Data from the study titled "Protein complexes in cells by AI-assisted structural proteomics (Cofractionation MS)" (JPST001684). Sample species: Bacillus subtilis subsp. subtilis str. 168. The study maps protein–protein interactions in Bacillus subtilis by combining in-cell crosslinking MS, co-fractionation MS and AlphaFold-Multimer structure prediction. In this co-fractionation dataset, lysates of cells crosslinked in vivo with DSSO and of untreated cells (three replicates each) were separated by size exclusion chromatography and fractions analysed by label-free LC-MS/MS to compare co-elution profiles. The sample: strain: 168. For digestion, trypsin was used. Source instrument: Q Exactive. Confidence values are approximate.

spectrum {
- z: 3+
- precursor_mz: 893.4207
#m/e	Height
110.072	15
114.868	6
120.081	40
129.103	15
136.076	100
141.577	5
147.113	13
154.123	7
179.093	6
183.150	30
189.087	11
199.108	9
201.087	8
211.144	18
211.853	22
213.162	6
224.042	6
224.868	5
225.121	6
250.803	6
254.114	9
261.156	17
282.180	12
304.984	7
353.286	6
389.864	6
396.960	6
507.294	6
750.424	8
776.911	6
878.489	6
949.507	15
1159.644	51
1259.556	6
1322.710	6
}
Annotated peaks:
ion	m/z
y1	147.113
y2	261.156
y4	507.294
y7	750.424
y8	878.489
y9	949.507
y11	1159.644
y12	1322.710
b2	189.087
y1-H2O	129.103
int(PL-CO)	183.150
int(AE)	201.087
int(PL)	211.144
int(PLA)	282.180
Imm-F	120.081
Imm-Y	136.076
Assignment: TSDAEFMMENSLYPLAQGSVFVNK
Confidence: 0.90
Formula: C118H180N28O39S2 | Theoretical neutral mass: 2677.2404 Da | Bonds covered: 9 of 23 | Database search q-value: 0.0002 | Taxon: Bacillus subtilis | Order not shown by the fragments: T1-S2, D3-L12, P14-L15, G18-V20, F21-V22